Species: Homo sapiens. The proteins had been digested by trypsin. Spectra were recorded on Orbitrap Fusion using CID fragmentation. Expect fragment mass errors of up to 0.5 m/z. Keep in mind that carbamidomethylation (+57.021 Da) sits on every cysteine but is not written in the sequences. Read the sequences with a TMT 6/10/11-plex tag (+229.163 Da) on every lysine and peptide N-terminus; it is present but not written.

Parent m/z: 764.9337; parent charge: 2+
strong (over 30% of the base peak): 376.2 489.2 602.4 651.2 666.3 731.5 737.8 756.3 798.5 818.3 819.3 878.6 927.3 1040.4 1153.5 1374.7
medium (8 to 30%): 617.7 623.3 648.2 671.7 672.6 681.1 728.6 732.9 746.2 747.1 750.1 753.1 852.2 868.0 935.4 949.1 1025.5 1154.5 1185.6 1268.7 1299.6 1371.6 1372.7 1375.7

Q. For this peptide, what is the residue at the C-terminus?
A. That is lysine (K).

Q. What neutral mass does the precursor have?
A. Using (m/z − 1.00728) × 2, the mass is 1527.853 Da.

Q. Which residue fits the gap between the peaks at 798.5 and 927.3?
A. A gap of 128.8 fits glutamate (E), residue mass 129.0.

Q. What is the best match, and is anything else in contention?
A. NCFFEIIK (99%)

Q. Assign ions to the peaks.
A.
376.2 y_1
489.2 y_2
602.4 y_3
623.3 a_3
651.2 b_3
731.5 y_4
756.3 prec-H2O++
798.5 b_4
878.6 y_5
927.3 b_5
1025.5 y_6
1040.4 b_6
1153.5 b_7
1154.5 b_7 isotope
1185.6 y_7

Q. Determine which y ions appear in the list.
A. y1, y2, y3, y4, y5, y6 and y7.